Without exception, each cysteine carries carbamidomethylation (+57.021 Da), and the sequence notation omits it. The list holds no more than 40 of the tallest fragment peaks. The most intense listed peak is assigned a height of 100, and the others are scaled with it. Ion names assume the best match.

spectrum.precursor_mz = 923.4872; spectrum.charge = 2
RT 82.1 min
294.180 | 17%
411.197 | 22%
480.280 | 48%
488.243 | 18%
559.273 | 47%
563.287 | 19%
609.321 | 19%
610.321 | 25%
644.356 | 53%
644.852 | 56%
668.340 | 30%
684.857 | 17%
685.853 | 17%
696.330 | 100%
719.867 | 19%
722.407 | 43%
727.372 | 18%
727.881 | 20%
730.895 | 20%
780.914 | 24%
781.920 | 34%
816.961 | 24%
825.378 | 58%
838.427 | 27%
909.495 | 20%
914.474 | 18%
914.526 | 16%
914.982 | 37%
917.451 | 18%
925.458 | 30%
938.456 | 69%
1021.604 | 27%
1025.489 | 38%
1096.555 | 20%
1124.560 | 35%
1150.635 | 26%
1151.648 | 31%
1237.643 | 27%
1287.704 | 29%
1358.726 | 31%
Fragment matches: 294.18: y2, 480.28: y4, 609.32: y5, 722.41: y6, 1021.60: y9, 1150.64: y10, 1287.70: y11, 644.36: y11^2, 1358.73: y12, 780.91: y14^2, 838.43: y15^2, 488.24: b5, 559.27: b6, 696.33: b7, 825.38: b8, 938.46: b9, 1025.49: b10, 1124.56: b11, 1237.64: b12, 727.37: b14^2, 610.32: b12-18^2, 668.34: a7, 914.47: prec-18^2, 914.98: prec-17^2, 411.20: int TTAH, 644.85: y11^2+i, 1151.65: y10+i
Proposed sequence: GLDTTAHEISVIESVFK (secure)
Modifications: none | Chemical formula: C82H132N20O28 | Theoretical neutral mass: 1844.9520 Da | Error: +4.3 ppm | Bond coverage: 13 of 16 | Specificity: one end was not made by the enzyme

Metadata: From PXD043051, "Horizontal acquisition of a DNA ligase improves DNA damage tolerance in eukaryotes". Taxon: Adineta vaga. Recorded for this sample: material: whole animal soluble protein extract. Proteins were proteolysed with trypsin. Measured on timsTOF Pro.